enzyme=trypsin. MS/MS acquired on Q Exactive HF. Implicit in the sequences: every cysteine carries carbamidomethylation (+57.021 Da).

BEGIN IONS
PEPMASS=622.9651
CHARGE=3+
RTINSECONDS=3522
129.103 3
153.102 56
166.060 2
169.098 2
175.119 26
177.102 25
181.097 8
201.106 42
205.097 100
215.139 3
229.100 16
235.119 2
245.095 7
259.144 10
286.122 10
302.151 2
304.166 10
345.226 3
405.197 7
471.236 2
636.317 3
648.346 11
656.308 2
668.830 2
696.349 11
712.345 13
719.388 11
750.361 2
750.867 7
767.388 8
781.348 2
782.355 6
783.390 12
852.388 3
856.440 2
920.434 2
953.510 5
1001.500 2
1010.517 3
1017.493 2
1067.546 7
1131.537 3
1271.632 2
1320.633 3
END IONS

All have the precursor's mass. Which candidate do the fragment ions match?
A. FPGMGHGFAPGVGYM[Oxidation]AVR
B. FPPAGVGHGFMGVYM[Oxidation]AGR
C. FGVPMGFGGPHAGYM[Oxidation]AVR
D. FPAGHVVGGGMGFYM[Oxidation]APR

Candidate C: FGVPMGFGGPHAGYM[Oxidation]AVR. Counting the matched b and y ions gives 4 for A, 2 for B, 9 for C and 1 for D.

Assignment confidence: good, 90%
Close rivals: FGVPM[Oxidation]GFGGPHAGYMAVR [speculative, 5%]
Interpreted peaks, assuming the first:
mz,ion
175.119,y1
177.102,a2
201.106,internal PM-CO
205.097,b2
229.100,internal PM
235.119,internal PH
286.122,internal PMG
304.166,b3
345.226,y3
648.346,y6-CH4SO
712.345,y6
719.388,y7-CH4SO
783.390,y7
856.440,y8-CH4SO
920.434,y8
1010.517,y10-CH4SO
1017.493,y9
1067.546,y11-CH4SO
1131.537,y11
1271.632,y13-CH4SO